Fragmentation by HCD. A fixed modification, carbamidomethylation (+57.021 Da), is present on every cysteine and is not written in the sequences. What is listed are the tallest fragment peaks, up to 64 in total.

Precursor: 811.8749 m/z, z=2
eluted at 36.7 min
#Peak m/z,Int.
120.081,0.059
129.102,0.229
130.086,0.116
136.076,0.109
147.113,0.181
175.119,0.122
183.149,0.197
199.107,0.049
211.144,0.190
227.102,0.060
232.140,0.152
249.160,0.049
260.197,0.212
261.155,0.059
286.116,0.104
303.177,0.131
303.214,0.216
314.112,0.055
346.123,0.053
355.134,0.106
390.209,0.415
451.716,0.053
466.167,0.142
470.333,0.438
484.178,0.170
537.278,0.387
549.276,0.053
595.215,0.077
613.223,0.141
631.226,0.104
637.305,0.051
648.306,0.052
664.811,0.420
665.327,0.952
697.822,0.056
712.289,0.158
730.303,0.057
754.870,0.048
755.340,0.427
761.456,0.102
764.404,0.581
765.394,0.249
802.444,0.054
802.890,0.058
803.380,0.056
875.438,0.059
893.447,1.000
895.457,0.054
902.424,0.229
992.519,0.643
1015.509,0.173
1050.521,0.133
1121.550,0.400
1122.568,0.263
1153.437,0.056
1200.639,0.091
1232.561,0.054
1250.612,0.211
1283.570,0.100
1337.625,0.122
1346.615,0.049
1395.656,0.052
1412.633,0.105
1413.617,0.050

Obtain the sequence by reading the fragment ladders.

Neutral precursor mass: 1621.735 Da, from m/z 811.8749 at charge 2+.

y ions, from the C-terminus, starting at water plus a proton (19.018):
y1 175.119: +156.101 = R
y2 232.140: +57.021 = G
y3 303.177: +71.037 = A
y4 390.209: +87.032 = S
y5 537.278: +147.069 = F
y6 665.327: +128.049 = Q
y7 764.404: +99.077 = V
y8 893.447: +129.043 = E
y9 992.519: +99.072 = V
y10 1121.550: +129.031 = E
y11 1250.612: +129.062 = E
y12 1337.625: +87.013 = S
Interval from the last y ion to the full peptide (MH+): 285.12 = an unassigned stretch

b series, reading in from the N-terminus, initial value a proton (1.007):
b(n) 286.116: +285.109 = an unassigned stretch
b(n) 631.226: +345.110 = an unassigned stretch
b(n) 730.303: +99.077 = V

The steps fix (285.109 Da)SEEVEVQFSAGR, where a mass stands for residues that they leave open.

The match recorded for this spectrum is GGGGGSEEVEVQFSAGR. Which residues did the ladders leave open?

285.109: GGGGG, 285.107 by calculation
The peptide's calculated mass is 1621.733 Da.

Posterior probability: 0.99
Peak identities:
immonium F: 120.081
y1: 175.119
y2: 232.140
b5: 286.116
y3: 303.177
int. SEE: 346.123
b6-H2O: 355.134
y4: 390.209
b7-H2O: 484.178
y5: 537.278
b8-H2O: 613.223
b8: 631.226
y6-NH3: 648.306
y6: 665.327
y13++: 697.822
b9-H2O: 712.289
b9: 730.303
y7: 764.404
y8-H2O: 875.438
y8: 893.447
y9: 992.519
y10: 1121.550
y11: 1250.612
y12: 1337.625